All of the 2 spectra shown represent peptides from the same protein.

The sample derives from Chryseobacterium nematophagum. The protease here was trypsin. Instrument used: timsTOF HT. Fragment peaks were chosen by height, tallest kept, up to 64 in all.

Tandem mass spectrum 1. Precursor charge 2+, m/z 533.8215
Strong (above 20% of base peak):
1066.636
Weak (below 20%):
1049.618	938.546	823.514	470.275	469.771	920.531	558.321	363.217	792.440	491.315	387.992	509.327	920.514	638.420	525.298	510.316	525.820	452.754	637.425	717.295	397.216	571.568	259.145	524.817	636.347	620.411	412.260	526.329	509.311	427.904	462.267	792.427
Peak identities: 1066.636 (precursor) | 938.546 (y8) | 823.514 (y7) | 470.275 (y8²⁺ 13C) | 469.771 (y8²⁺) | 920.531 (b8) | 558.321 (b5) | 792.440 (b7) | 509.327 (y4) | 637.425 (y5) | 524.817 (precursor-H2O²⁺) | 412.260 (y3)
Possible sequences: {"KDSVKPHKK": "firm"}

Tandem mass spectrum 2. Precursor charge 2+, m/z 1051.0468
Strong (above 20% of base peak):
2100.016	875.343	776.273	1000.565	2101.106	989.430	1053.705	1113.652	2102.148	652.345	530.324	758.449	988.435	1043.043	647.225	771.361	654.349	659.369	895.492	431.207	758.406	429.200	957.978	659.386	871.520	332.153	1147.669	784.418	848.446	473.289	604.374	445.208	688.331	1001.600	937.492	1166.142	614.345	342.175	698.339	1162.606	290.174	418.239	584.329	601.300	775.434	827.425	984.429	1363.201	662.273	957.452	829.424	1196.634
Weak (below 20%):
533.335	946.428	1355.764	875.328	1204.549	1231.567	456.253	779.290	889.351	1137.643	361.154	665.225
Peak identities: 875.343 (b8) | 1000.565 (y8) | 1113.652 (y9) | 530.324 (y4) | 758.449 (y6) | 988.435 (b9) | 659.369 (y5) | 871.520 (y7) | 445.208 (b4) | 1355.764 (y11)
Possible sequences: {"VDMVDDAELLELVELELR": "firm"}

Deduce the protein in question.
Elongation factor Tu (tuf, A0A3M7TJ53).

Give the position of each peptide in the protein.
VDMVDDAELLELVELELR (138-155), KDSVKPHKK (297-305).

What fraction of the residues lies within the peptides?
The coverage comes to 27 of 395 residues, or 7%.